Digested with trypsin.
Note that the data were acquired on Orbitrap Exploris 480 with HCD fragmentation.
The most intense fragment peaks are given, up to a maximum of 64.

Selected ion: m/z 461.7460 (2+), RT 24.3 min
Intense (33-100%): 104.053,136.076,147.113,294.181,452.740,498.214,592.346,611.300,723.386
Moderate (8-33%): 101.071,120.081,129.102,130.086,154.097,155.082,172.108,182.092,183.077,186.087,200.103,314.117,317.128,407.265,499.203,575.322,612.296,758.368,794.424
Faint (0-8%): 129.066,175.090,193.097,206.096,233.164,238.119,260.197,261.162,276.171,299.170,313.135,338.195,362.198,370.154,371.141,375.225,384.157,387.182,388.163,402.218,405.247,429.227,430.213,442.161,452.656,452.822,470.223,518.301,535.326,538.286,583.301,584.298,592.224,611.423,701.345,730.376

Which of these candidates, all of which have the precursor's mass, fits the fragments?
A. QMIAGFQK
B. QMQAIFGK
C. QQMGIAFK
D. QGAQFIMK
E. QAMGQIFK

E, that is, QAMGQIFK.

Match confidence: 99%
Assignments: a1 (101.071), imm M (104.053), imm F (120.081), y1-H2O (129.102), y1-NH3 (130.086), y1 (147.113), a2 (172.108), b2-H2O (182.092), b2-NH3 (183.077), internal GQ (186.087), b2 (200.103), internal IF-CO (233.164), internal IF (261.162), y2-H2O (276.171), y2 (294.181), internal GQI (299.170), b3-H2O (313.135), b3-NH3 (314.117), internal MGQ (317.128), y6++ (362.198), b4-H2O (370.154), b4-NH3 (371.141), b4 (388.163), y3 (407.265), internal MGQI (430.213), p-H2O++ (452.740), b5-H2O (498.214), b5-NH3 (499.203), y4-NH3 (518.301), y4 (535.326), y5-NH3 (575.322), y5 (592.346), b6-H2O (611.300), y6 (723.386), b7-H2O (758.368), y7 (794.424)